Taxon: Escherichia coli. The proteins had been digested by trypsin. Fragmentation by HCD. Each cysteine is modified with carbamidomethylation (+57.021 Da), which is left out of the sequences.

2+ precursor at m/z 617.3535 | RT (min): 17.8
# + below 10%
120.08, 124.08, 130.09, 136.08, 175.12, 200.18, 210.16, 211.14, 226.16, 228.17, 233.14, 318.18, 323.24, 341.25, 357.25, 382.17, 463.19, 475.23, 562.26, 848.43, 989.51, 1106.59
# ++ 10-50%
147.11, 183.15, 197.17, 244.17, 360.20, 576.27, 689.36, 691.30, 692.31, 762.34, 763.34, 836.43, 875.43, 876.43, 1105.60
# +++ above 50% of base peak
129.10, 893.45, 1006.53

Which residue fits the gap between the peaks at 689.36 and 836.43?
Gap of 147.07 observed, consistent with residue mass 147.07 for phenylalanine (F).

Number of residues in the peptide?
Residue count: 12.

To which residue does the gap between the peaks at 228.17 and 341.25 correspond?
Measured gap 113.08 versus residue mass 113.08: a match to leucine or isoleucine (L/I).

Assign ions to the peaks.
immonium F at 120.08; y1 at 175.12; a2 at 200.18; b2-H2O at 210.16; b2-NH3 at 211.14; b2 at 228.17; internal-LGF at 318.18; b3-H2O at 323.24; b3 at 341.25; y4 at 360.20; y5 at 475.23; y6 at 576.27; y7 at 689.36; y8 at 836.43; y9 at 893.45; y10-NH3 at 989.51; y10 at 1006.53; y11 at 1105.60

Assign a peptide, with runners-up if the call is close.
KVLGFITDAGGR (firm, 99%)

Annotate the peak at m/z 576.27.
The identity of the m/z 576.27 peak is y6: the last 6 residues (TDAGGR), charge 1+.

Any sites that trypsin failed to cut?
No cut occurred after K1, so the count is 1.

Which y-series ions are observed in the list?
y1, y4, y5, y6, y7, y8, y9, y10 and y11.